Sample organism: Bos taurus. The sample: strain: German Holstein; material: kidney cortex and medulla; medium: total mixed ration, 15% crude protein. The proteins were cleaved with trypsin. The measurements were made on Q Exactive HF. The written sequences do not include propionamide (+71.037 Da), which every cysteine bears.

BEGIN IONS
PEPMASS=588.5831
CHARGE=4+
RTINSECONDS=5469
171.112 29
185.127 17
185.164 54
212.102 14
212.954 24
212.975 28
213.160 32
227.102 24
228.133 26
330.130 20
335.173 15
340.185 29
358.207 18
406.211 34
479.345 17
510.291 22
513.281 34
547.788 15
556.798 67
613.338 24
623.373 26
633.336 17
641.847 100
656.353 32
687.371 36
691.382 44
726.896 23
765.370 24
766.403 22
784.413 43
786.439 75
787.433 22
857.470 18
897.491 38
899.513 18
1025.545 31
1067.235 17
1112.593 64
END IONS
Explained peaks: int. VA = 171.112 | int. IA = 185.127 | a2 = 185.164 | b2 = 213.160 | int. PE = 227.102 | int. AVG = 228.133 | y3 = 335.173 | int. PEL = 340.185 | y4 = 406.211 | b5 = 510.291 | y10++ = 513.281 | y11-H2O++ = 547.788 | y11++ = 556.798 | y12++ = 613.338 | b6 = 623.373 | y13-NH3++ = 633.336 | y13++ = 641.847 | y6 = 656.353 | int. PELYIA = 687.371 | y14++ = 691.382 | y15++ = 726.896 | y7 = 784.413 | b7 = 786.439 | y8 = 897.491 | b8 = 899.513 | y10 = 1025.545 | y11 = 1112.593
Putative IDs: {"IVAPELYIAVGISGAIQHLAGMK": "99%"}
Chemical formula: C108H179N27O29S
Monoisotopic mass: 2350.3083 Da
Mass error: -2.1 ppm
Share of listed intensity explained: 81%
Backbone bonds with an ion: 15 of 22
Protein: Electron transfer flavoprotein subunit alpha, mitochondrial (ETFA, Q2KJE4)
Location: 269-291
Protein's organism: Bos taurus
Measured neutral mass: 2350.303 Da
Order not shown by the fragments: I1-V2, A3-E5, G14-A15, H18-L19, G21-K23